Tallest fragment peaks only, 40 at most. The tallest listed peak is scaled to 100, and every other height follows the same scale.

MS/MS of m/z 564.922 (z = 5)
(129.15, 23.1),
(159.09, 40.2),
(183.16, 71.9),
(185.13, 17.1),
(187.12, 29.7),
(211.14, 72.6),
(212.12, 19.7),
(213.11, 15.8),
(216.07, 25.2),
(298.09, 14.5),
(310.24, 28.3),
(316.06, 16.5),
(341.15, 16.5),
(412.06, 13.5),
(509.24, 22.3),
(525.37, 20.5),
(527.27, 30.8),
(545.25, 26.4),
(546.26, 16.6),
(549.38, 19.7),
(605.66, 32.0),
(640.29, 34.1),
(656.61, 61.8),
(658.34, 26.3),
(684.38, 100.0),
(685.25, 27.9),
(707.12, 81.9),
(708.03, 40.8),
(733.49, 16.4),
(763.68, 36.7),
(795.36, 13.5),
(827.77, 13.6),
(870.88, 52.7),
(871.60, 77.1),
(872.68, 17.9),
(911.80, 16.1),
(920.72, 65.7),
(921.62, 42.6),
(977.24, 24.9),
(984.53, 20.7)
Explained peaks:
ion	m/z
y1-18	129.15
a2	159.09
b2	187.12
b3-18	298.09
b3	316.06
b5-18	527.27
b5	545.25
y9^2+	549.38
b6-18	640.29
y11^2+	656.61
b6	658.34
y18^3+	684.38
y12^2+	707.12
y6	733.49
y13^2+	763.68
y14^2+	827.77
y15^2+	870.88
y16^2+	920.72
y17^2+	977.24
y8	984.53
Call: SVEQTLLPLVSQITTLINHKDNTKK (very high, 99%)
Chemical formula: C124H214N34O40; Calculated monoisotopic mass: 2819.5757 Da; Bond coverage: 15 of 24; Protein match: Alpha-catulin (Ctnnal1, O88327); Protein positions: 35-59; Organism: Mus musculus; Neutral mass: 2819.574 Da; Order taken from the database: S1-V2, Q4-T5, T15-L16, N18-H19, K20-K25

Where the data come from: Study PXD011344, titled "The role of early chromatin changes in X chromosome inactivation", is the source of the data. Sample origin: Mus musculus. Sample conditions: strain: TX1072 female embryonic stem cell line or derived clone; material: embryonic stem cell nuclear extract; extract: anti-FLAG immunoprecipitation, on-bead digest. Enzyme used for proteolysis: trypsin. MS/MS on Orbitrap Fusion, fragmentation by HCD. Low-resolution MS/MS; allow 0.5 m/z on fragment masses.